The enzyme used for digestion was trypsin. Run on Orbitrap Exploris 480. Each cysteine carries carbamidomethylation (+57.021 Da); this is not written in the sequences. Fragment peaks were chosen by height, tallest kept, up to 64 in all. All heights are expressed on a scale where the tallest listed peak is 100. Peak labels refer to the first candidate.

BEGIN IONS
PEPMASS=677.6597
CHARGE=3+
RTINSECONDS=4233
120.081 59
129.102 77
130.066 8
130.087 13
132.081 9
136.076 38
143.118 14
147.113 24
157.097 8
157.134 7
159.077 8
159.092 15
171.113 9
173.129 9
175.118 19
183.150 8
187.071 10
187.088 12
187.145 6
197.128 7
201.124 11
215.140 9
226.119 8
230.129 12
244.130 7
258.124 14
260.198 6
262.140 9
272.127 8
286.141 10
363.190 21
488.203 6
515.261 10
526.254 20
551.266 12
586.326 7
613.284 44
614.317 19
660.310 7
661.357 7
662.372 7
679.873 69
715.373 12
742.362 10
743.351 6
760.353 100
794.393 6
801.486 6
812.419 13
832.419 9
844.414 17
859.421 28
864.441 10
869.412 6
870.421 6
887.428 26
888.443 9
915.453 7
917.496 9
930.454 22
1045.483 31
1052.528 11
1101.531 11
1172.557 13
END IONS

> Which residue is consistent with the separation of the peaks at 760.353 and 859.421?
The two peaks differ by 99.068; this matches valine (V), residue mass 99.068.

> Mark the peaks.
120.08 is imm(F); 129.10 is y1-H2O; 130.09 is y1-NH3; 136.08 is imm(Y); 143.12 is internal AV-CO; 147.11 is y1; 157.10 is internal GV; 159.08 is internal DA-CO; 159.09 is imm(W); 171.11 is internal AV; 173.13 is internal VT-CO; 187.07 is internal DA; 201.12 is internal VT; 230.13 is a2; 244.13 is y2-H2O; 258.12 is b2; 262.14 is y2; 272.13 is internal N(+0.98)GV; 286.14 is internal VDA; 363.19 is y3; 515.26 is b4; 526.25 is y4; 551.27 is b10++; 613.28 is y5; 715.37 is b6; 760.35 is y6; 859.42 is y7; 869.41 is b8-H2O; 870.42 is b8-H2O M+1; 887.43 is b8; 930.45 is y8; 1045.48 is y9; 1101.53 is b10; 1172.56 is b11

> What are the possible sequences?
1. AWKEVTN(+0.98)GVDAVFSYTDK, 95%

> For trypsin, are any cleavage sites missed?
n = 1; after K3.

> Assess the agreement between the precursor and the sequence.
Computed m/z 677.6617, giving -3.0 ppm error.